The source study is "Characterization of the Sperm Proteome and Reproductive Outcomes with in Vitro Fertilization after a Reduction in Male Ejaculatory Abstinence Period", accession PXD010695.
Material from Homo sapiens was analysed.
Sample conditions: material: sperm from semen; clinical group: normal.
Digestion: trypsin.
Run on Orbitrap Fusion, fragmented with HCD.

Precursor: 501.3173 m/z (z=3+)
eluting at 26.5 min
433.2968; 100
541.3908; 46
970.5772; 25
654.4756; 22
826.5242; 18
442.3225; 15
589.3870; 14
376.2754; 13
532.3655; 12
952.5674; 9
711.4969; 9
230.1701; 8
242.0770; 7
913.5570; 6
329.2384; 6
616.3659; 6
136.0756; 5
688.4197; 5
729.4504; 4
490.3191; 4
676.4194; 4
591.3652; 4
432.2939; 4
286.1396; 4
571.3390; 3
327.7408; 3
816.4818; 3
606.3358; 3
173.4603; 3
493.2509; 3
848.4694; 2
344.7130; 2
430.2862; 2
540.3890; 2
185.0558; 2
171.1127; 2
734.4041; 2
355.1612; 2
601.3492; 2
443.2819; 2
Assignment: (tmt)-VLVLGDSGVGK(tmt) (95%)
Modified residues: a TMT 6/10/11-plex tag on the N-terminus and a TMT 6/10/11-plex tag on K11; Formula: C62[13C]8H122N14[15N]2O19; Calculated mass: 1500.9281 Da; Precursor error: +1.3 ppm; Explained intensity: 81%; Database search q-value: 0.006
Assignments: internal LG at 171.1127, whole tag at 230.1701, internal LGD at 286.1396, b1 at 329.2384, y1 at 376.2754, y2 at 433.2968, b2 at 442.3225, y3 at 532.3655, b3 at 541.3908, y4 at 589.3870, b4 at 654.4756, y5 at 676.4194, b5 at 711.4969, b6 at 826.5242, y7 at 848.4694, b7 at 913.5570, b8-H2O at 952.5674, b8 at 970.5772